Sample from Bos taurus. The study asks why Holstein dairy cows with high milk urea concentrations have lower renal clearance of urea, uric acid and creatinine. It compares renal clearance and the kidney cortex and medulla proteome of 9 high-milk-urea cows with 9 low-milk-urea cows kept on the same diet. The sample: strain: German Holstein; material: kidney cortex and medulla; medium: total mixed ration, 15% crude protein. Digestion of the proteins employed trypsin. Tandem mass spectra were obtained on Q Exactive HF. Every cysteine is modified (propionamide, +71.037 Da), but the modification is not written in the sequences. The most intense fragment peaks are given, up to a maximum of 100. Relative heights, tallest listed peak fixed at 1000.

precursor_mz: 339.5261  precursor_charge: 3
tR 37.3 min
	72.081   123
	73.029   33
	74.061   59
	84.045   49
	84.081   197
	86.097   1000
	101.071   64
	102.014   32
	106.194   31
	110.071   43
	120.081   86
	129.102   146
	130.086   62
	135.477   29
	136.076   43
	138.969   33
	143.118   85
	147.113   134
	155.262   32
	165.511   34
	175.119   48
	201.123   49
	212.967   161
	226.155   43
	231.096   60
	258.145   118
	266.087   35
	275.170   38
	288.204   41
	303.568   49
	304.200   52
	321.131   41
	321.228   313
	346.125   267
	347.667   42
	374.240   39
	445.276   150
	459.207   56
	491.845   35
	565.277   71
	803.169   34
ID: TEDIIAVQK
Conf.: almost certain
Modifications: none
Chemical formula: C44H77N11O16
Calculated monoisotopic mass: 1015.5550 Da
Share of listed intensity explained: 63%
Bond coverage: 7 of 8
Protein: Neprilysin (MME, E1BPL8)
Location: 127-135
Organism: Bos taurus
Order not shown by the fragments: T1-E2
Identified fragments: 72.08 = V immonium, 74.06 = y1^2, 84.05 = E-H2O immonium, 84.08 = K-NH3 immonium, 86.10 = L/I immonium, 101.07 = Q immonium, 129.10 = y1-H2O, 130.09 = y1-NH3, 147.11 = y1, 231.10 = b2, 258.15 = y2-NH3, 275.17 = y2, 346.13 = b3, 374.24 = y3, 445.28 = y4, 459.21 = b4